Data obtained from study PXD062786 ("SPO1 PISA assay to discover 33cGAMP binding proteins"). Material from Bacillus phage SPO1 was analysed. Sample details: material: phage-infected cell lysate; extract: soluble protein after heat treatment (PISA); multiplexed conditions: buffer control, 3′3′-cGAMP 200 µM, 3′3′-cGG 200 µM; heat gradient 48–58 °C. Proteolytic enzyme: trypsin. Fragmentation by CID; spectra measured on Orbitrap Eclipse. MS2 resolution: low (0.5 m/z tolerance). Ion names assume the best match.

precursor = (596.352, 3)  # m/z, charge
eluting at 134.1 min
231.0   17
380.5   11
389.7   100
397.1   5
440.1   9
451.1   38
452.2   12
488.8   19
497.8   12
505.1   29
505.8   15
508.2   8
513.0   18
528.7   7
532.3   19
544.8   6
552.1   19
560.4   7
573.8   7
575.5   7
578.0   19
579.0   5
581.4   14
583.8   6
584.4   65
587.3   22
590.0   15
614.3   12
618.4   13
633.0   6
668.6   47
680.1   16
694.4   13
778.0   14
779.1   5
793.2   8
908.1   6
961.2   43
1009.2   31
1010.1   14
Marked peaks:
| m/z | ion |
|---|---|
| 389.7 | y4(2+) |
| 397.1 | b4(2+) |
| 440.1 | y5(2+) or a1 |
| 451.1 | y1 |
| 452.2 | y1 iso1 |
| 488.8 | y6-H2O(2+) |
| 497.8 | y6(2+) |
| 505.1 | b6(2+) |
| 544.8 | b7-H2O(2+) |
| 552.1 | y2 |
| 581.4 | b2 |
| 618.4 | b8(2+) |
| 668.6 | b9(2+) |
| 694.4 | b3 |
| 793.2 | b4 |
| 908.1 | b5 |
| 1009.2 | b6 |
| 1010.1 | b6 iso1 |
Matches:
1. [+304.2071]-YLLVDTPETK[+304.2071] (high, 99%)
Formula: C70[13C]14H137N13[15N]4O24; Theoretical neutral mass: 1786.0373 Da; Share of listed intensity explained: 53%; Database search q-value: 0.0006; Residues whose order the peaks leave open: Y1-L2, P7-E8